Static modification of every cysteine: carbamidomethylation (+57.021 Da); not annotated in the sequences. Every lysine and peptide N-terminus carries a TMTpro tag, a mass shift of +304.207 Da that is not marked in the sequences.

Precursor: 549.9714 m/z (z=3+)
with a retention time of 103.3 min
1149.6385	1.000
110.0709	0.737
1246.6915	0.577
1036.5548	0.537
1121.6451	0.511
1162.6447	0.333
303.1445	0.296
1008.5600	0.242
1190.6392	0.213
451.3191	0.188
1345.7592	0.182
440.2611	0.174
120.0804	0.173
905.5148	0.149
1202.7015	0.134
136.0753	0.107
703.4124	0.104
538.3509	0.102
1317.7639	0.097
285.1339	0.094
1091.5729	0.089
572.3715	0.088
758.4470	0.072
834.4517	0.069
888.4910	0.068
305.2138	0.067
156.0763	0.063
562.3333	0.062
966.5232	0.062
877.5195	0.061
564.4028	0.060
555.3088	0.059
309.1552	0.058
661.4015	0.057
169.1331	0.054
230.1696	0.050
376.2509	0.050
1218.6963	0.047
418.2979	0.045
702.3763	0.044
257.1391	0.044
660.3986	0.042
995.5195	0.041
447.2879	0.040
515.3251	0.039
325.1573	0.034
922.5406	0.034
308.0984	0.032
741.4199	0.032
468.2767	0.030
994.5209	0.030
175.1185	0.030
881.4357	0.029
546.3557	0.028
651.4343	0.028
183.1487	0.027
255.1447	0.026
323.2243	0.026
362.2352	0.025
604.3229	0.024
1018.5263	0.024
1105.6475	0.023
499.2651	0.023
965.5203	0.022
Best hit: ARPEFMLPVHF (firm, 99%)
PTMs: only the fixed ones | Calculated mass: 1646.8928 Da | Precursor mass error: -0.2 ppm | Bond coverage: 7 of 10 | Protein: Glycogen phosphorylase, liver form (Pygl, Q9ET01) | Residues: 193-203 | Precursor neutral mass: 1646.892 Da | Cleavage: one end was not made by the enzyme
What each peak is: 110.0709: immonium H | 120.0804: immonium F | 285.1339: y2-H2O | 303.1445: y2 | 305.2138: tag ion | 376.2509: b1 | 499.2651: y4 | 515.3251: b2-NH3 | 741.4199: b4-NH3 | 758.4470: b4 | 877.5195: a5 | 888.4910: b5-NH3 | 905.5148: b5 | 1008.5600: a6 | 1036.5548: b6 | 1121.6451: a7 | 1149.6385: b7 | 1218.6963: a8 | 1246.6915: b8 | 1317.7639: a9 | 1345.7592: b9

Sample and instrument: Sample species: Mus musculus. The sample: material: chondrocytes; extract: total protein (unenriched); fraction: 02. The digestion used trypsin. MS instrument: Orbitrap Fusion Lumos.